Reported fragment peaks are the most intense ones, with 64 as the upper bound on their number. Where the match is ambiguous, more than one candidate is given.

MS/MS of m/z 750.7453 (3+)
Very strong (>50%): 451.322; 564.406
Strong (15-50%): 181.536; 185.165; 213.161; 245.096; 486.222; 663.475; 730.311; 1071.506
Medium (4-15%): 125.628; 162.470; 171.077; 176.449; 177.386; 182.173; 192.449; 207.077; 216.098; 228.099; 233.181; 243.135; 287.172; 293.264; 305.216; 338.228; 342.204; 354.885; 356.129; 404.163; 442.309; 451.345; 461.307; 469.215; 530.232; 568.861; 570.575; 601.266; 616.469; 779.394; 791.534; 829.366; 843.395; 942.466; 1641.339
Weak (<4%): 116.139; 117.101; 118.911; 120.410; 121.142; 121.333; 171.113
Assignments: y1 (451.322); y2 (564.406); y3 (663.475); y5 (791.534); b2 (213.161); b3 (342.204); b9 (942.466); b10 (1071.506); a2 (185.165); int(AV) (171.113); int(SGA) (216.098); int(LE) (243.135); int(PM[Oxidation]) (245.096); int(PSTAE) (486.222); int(PM[Oxidation]PST) (530.232); int(PM[Oxidation]PSTA) (601.266); intact tag (305.216)
Suggested sequence: VLEPM[Oxidation]PSTAEISTSGAVLK[TMTpro]
Match confidence: 0.90
Modifications: oxidation on M5 and a TMTpro tag on K19 | Molecular formula: C92[13C]7H169N21[15N]2O33S | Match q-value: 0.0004 | Protein match: Contactin-1 (Cntn1, P12960) | Location: 278-296 | Taxon: Mus musculus | Precursor neutral mass: 2249.214 Da

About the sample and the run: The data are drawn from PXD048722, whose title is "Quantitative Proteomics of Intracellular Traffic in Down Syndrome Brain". Organism(s): Mus musculus. The sample: strain: Ts65Dn x B6C3F1 offspring; material: cerebral cortex synaptic fraction; extract: Triton-insoluble synaptic fraction. The proteins were cleaved with trypsin. Which instrument? Orbitrap Fusion.